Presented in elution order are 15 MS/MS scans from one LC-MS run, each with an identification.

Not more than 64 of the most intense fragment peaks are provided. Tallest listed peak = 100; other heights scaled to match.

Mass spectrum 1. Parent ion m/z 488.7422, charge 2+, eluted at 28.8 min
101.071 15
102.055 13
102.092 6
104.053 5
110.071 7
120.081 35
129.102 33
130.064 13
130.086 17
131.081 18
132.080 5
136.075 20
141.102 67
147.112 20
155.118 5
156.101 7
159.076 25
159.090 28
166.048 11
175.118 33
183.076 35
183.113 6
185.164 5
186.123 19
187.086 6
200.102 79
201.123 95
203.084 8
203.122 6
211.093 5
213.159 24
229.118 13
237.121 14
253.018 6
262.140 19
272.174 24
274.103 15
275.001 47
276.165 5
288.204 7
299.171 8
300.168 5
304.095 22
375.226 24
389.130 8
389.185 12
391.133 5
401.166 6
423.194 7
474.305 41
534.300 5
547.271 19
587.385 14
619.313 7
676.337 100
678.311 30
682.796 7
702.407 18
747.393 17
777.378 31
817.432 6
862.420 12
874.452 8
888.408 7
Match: AQVMGDLDK (0.99)
Mods: none | Calculated mass: 975.4695 Da | Explained intensity: 30% | Backbone bonds with an ion: 6 of 8 | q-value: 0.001 | Residues the ladder does not order: A1-Q2, G5-D6
Annotation: b2+ 200.102; b2-NH3+ 183.076; y1-H2O+ 129.102; y7+ 777.378; y6+ 678.311; y3+ 375.226; internal MGD 304.095; y1+ 147.112; y5+ 547.271; y2+ 262.140; y1-NH3+ 130.086; immonium Q 101.071; b3+ 299.171; y8-NH3+ 888.408; internal GDLD 401.166; immonium M 104.053

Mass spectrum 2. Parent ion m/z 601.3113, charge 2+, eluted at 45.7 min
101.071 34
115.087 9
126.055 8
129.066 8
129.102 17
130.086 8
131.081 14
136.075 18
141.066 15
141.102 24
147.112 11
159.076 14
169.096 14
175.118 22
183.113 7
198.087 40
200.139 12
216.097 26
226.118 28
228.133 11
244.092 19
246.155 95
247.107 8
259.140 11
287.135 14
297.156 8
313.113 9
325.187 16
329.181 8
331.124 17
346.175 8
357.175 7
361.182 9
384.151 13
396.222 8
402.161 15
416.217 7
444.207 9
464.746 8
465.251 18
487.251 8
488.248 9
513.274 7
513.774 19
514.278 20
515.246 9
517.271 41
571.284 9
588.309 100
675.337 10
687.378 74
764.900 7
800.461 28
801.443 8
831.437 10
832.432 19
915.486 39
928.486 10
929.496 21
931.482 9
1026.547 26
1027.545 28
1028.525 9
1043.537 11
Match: ASGADLVAGVDAR (0.99)
Mods: none | Calculated mass: 1200.6099 Da | Explained intensity: 60% | Backbone bonds with an ion: 10 of 12 | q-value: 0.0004 | Residues the ladder does not order: A1-S2, G9-V10
Annotation: y6+ 588.309; y2+ 246.155; y7+ 687.378; y5+ 517.271; b3-H2O+ 198.087; y9+ 915.486; internal GA-CO 101.071; y8+ 800.461; b3+ 216.097; y1+ 175.118; internal GAD 244.092; internal SGAD 331.124; b5+ 402.161; b2-H2O+ 141.066; a2+ 131.081; b4+ 287.135; b2+ 159.076; b5-H2O+ 384.151; internal VAG 228.133; a4+ 259.140; y11+ 1043.537; b6+ 515.246; y6-NH3+ 571.284; y3+ 361.182; internal GA 129.066; a6+ 487.251; y11-H2O++ 513.274; internal GADL 357.175
Apparently also in the isolation window: APQVYTIPPPKEQMAK (3+, m/z 599.99): y1+ 147.112; b2+ 169.096; b3+ 297.156; b4+ 396.222; y7+ 831.437; y8+ 928.486

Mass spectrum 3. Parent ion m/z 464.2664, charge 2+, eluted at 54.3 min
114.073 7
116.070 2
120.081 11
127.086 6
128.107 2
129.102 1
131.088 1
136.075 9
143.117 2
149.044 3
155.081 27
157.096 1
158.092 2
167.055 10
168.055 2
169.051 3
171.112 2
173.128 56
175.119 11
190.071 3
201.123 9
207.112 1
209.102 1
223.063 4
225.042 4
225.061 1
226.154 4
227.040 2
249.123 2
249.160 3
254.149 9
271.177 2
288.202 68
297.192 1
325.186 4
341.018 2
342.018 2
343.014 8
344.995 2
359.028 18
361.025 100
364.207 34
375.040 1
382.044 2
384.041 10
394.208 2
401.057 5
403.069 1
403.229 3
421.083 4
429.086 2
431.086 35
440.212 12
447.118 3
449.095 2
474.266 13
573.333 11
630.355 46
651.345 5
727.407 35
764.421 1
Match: SLPGVADLR (0.99)
Mods: none | Calculated mass: 926.5185 Da | Explained intensity: 56% | Backbone bonds with an ion: 7 of 8 | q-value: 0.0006 | Residues the ladder does not order: S1-L2
Annotation: y2+ 288.202; a2+ 173.128; y6+ 630.355; y7+ 727.407; y7++ 364.207; internal PG 155.081; y4+ 474.266; internal PGVAD 440.212; y5+ 573.333; y1+ 175.119; b2+ 201.123; internal PGV 254.149; internal PG-CO 127.086; internal PGVA 325.186; y3+ 403.229; internal VA-CO 143.117; y1-NH3+ 158.092; y2-NH3+ 271.177; internal VA 171.112; internal GV-CO 129.102; internal GV 157.096

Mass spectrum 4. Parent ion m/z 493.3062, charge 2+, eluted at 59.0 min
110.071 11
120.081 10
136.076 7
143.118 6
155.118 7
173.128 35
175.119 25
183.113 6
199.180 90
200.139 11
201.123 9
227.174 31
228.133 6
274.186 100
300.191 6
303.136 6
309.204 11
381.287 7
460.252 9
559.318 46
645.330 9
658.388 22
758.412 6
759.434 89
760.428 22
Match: LLTVVADVR (0.99)
Mods: none | Calculated mass: 984.5968 Da | Explained intensity: 80% | Backbone bonds with an ion: 6 of 8 | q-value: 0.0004 | Residues the ladder does not order: A6-D7
Annotation: y2+ 274.186; a2+ 199.180; y7+ 759.434; y5+ 559.318; internal TV-CO 173.128; b2+ 227.174; y1+ 175.119; y6+ 658.388; y4+ 460.252; internal TV 201.123; internal TVV 300.191; internal TV-H2O 183.113

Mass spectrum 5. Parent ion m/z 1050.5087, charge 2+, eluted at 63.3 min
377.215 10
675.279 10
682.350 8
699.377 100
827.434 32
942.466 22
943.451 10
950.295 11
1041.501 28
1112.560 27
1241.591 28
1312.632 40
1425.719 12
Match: VTTDEEIAEAVDQPPQTTR (0.90)
Mods: none | Calculated mass: 2099.0019 Da | Explained intensity: 94% | Backbone bonds with an ion: 8 of 18 | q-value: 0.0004 | Residues the ladder does not order: V1-E6, A10-V11, P14-Q16, T17-R19
Annotation: y6+ 699.377; y12+ 1312.632; y7+ 827.434; parent-H2O++ 1041.501; y11+ 1241.591; y10+ 1112.560; y8+ 942.466; y13+ 1425.719; b6+ 675.279; y3+ 377.215; y6-NH3+ 682.350

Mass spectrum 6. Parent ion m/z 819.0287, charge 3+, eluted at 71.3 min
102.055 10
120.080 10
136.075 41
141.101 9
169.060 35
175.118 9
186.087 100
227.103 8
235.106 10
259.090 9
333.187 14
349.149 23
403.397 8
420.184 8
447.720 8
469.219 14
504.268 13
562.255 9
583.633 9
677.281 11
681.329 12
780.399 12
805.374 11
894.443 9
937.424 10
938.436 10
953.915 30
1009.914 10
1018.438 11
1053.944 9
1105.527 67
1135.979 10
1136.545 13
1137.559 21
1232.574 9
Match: GQYAETEEEADQWLKDNDSAR (0.90)
Mods: none | Calculated mass: 2454.0571 Da | Explained intensity: 55% | Backbone bonds with an ion: 9 of 20 | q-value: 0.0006 | Residues the ladder does not order: G1-Q2, T6-L14, N17-D18, S19-A20
Annotation: b2+ 186.087; immonium Y 136.075; b2-NH3+ 169.060; y16++ 953.915; b3+ 349.149; y3+ 333.187; y17++ 1018.438; y7+ 805.374; y6+ 677.281; internal YA 235.106; immonium E 102.055; y1+ 175.118; y5+ 562.255; internal EE 259.090; b4+ 420.184
Apparently also in the isolation window: AHTSVNAVNLEVLPAPEYSSAQR (3+, m/z 818.42): b7+ 681.329; b8+ 780.399; b9+ 894.443; y10+ 1105.527

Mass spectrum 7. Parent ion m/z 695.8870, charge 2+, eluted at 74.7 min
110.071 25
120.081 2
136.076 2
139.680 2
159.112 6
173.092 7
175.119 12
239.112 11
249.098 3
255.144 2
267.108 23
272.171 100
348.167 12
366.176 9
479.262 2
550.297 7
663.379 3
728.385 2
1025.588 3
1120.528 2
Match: HEVLAIEVLDPR (0.99)
Mods: none | Calculated mass: 1389.7616 Da | Explained intensity: 91% | Backbone bonds with an ion: 7 of 11 | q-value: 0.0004 | Residues the ladder does not order: H1-E2, E7-D10
Annotation: y2+ 272.171; immonium H 110.071; b2+ 267.108; b3-H2O+ 348.167; y1+ 175.119; a2+ 239.112; b3+ 366.176; b5+ 550.297; y9+ 1025.588; b6+ 663.379; b2-H2O+ 249.098; b4+ 479.262; y6+ 728.385; y2-NH3+ 255.144

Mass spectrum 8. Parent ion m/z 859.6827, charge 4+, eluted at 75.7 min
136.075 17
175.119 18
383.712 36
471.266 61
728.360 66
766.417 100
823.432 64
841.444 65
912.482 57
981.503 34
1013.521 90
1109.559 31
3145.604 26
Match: RGDNATLLATPADTGLSQSESGIAGAGTGPPTPGAAR (0.90)
Mods: none | Calculated mass: 3434.7026 Da | Explained intensity: 93% | Backbone bonds with an ion: 10 of 36 | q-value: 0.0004 | Residues the ladder does not order: R1-L7, P11-A24, G25-A26, G27-T28, P30-T32, P33-A36
Annotation: y8+ 766.417; b10+ 1013.521; b7+ 728.360; b8+ 841.444; y9+ 823.432; y5+ 471.266; b9+ 912.482; y8++ 383.712; y11+ 981.503; y13+ 1109.559; y1+ 175.119

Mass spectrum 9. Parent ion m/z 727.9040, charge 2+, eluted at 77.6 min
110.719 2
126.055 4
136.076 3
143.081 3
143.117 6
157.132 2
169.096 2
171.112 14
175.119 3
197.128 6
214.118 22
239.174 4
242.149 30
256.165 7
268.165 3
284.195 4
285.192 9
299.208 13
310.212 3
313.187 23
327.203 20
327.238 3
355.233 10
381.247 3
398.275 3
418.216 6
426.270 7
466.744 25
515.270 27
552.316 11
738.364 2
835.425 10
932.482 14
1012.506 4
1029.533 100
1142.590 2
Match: VAAALPPPADYLTR (0.99)
Mods: none | Calculated mass: 1453.7929 Da | Explained intensity: 85% | Backbone bonds with an ion: 8 of 13 | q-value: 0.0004 | Residues the ladder does not order: V1-A2, P8-D10, Y11-T13
Annotation: y9+ 1029.533; b3+ 242.149; y9++ 515.270; y8++ 466.744; b4+ 313.187; internal AAA 214.118; internal AAAL 327.203; b2+ 171.112; y8+ 932.482; y4+ 552.316; y7+ 835.425; a4+ 285.192; b5+ 426.270; internal AAL 256.165; y7++ 418.216; a2+ 143.117; y9-NH3+ 1012.506; a5+ 398.275; immonium Y 136.076; y1+ 175.119; internal AA 143.081; internal PA 169.096

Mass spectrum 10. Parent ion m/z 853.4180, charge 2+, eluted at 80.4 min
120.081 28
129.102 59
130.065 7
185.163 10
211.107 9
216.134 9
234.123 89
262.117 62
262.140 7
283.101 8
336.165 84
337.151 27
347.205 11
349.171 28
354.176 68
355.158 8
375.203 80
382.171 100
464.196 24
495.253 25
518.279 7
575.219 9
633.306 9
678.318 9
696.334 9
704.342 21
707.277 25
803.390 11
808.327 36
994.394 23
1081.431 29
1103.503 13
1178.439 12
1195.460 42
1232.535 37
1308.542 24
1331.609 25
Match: NFLVENADVADEIEK (0.90)
Mods: none | Calculated mass: 1704.8206 Da | Explained intensity: 34% | Backbone bonds with an ion: 5 of 14 | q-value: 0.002 | Residues the ladder does not order: N1-F2, V4-V9, E12-K15
Annotation: a2+ 234.123; b3+ 375.203; b2+ 262.117; y1-H2O+ 129.102; immonium F 120.081; y6+ 704.342; a3+ 347.205; y5+ 633.306; y4+ 518.279

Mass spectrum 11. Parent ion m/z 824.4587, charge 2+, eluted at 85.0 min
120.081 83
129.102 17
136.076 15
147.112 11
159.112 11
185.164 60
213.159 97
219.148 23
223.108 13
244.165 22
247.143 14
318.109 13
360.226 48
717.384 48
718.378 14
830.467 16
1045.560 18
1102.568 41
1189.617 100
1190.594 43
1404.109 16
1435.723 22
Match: IVFVSGSQLGAELATR (0.90)
Mods: none | Calculated mass: 1646.8992 Da | Explained intensity: 75% | Backbone bonds with an ion: 7 of 15 | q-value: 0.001 | Residues the ladder does not order: I1-V2, S7-Q8, G10-R16
Annotation: y12+ 1189.617; b2+ 213.159; immonium F 120.081; a2+ 185.164; b3+ 360.226; y7+ 717.384; y11+ 1102.568; internal VF-CO 219.148; y10+ 1045.560; y8+ 830.467; internal VF 247.143; y14++ 718.378

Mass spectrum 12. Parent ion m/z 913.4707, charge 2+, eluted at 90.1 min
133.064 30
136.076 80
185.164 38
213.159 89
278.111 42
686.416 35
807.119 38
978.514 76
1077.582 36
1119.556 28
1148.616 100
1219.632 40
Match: YNSELAAVYEPLLTSR (0.90)
Mods: none | Calculated mass: 1824.9258 Da | Explained intensity: 58% | Backbone bonds with an ion: 5 of 15 | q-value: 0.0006 | Residues the ladder does not order: Y1-N2, S3-A6, Y9-E10, P11-R16
Annotation: y10+ 1148.616; immonium Y 136.076; y8+ 978.514; b2+ 278.111; y9+ 1077.582; y6+ 686.416

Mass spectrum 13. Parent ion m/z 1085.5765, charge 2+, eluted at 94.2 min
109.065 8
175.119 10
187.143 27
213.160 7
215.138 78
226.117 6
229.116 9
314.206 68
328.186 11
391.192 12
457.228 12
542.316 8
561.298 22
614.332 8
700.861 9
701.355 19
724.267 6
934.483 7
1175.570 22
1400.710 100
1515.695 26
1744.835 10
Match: TLVIDLDPQGNASTALGITDR (0.90)
Mods: none | Calculated mass: 2169.1277 Da | Explained intensity: 78% | Backbone bonds with an ion: 7 of 20 | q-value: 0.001 | Residues the ladder does not order: T1-L2, I4-D5, L6-D7, P8-L16, G17-I18, T19-D20
Annotation: y14+ 1400.710; b2+ 215.138; b3+ 314.206; a2+ 187.143; y5+ 561.298; internal IDLD 457.228; y3+ 391.192; internal VID 328.186; y1+ 175.119; internal ID 229.116; y14++ 700.861; b5+ 542.316; internal LV 213.160; internal PQ 226.117

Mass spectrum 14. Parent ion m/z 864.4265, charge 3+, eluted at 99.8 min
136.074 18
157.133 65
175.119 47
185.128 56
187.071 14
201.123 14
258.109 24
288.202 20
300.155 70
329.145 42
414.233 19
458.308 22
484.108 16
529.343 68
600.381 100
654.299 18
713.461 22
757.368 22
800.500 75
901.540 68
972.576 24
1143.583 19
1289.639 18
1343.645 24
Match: AIDAAETLDAETTDSDATSLAAAVLR (0.90)
Mods: none | Calculated mass: 2590.2610 Da | Explained intensity: 78% | Backbone bonds with an ion: 11 of 25 | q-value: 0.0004 | Residues the ladder does not order: A1-I2, A4-D16, A23-V24
Annotation: y6+ 600.381; y8+ 800.500; b3+ 300.155; y5+ 529.343; y9+ 901.540; a2+ 157.133; b2+ 185.128; y1+ 175.119; internal DAA 258.109; y10+ 972.576; y7+ 713.461; y4+ 458.308; y2+ 288.202; internal DA 187.071; internal SL 201.123

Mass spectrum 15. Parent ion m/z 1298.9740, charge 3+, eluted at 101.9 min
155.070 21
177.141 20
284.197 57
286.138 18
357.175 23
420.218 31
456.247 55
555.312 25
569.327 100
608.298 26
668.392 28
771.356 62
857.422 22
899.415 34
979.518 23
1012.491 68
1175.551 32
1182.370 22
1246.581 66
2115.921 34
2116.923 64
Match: VIAVDAVPTEVAATWQQPEANEETVAYLQYTSGSTR (0.90)
Mods: none | Calculated mass: 3893.8959 Da | Explained intensity: 66% | Backbone bonds with an ion: 10 of 35 | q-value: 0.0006 | Residues the ladder does not order: V1-A3, V4-A6, P8-V25, T31-S32, G33-R36
Annotation: b6+ 569.327; y9+ 1012.491; y11+ 1246.581; y7+ 771.356; b3+ 284.197; y8+ 899.415; y10+ 1175.551; y4+ 420.218; b7+ 668.392; y6+ 608.298; internal AVDA 357.175; internal AVD 286.138

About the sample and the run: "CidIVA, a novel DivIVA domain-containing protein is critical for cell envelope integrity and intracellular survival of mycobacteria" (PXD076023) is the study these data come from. Conditions of this sample: organism: Mycobacterium smegmatis; material: cell lysate immunoprecipitate; treatment: anti-FLAG pull-down; time: 12 h growth. Digestion protease: trypsin. Note that the data were acquired on orbitrap with HCD fragmentation.